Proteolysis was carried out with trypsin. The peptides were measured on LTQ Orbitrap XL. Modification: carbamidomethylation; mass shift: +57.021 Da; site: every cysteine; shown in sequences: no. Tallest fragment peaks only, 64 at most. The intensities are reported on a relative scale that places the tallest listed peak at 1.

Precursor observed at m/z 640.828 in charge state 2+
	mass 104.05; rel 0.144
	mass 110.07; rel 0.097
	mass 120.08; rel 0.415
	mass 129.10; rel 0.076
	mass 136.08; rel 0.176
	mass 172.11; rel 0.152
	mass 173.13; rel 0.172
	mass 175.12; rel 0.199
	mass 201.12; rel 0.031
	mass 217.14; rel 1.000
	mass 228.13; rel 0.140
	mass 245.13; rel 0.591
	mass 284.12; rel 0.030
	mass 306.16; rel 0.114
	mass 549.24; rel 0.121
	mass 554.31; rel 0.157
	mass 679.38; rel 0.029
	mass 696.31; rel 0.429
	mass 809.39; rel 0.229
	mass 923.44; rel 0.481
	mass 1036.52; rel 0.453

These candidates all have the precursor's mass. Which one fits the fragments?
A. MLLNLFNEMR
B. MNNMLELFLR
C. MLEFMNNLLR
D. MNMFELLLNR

Best fit: A
Matched b and y ions per candidate: 8 for A, 1 for B, 3 for C and 1 for D.

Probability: 0.99
Fragment annotation:
* 175.12 = y(1)
* 306.16 = y(2)
* 549.24 = y(4)
* 696.31 = y(5)
* 809.39 = y(6)
* 923.44 = y(7)
* 1036.52 = y(8)
* 245.13 = b(2)
* 217.14 = a(2)
* 228.13 = internal LN
* 104.05 = M immonium
* 120.08 = F immonium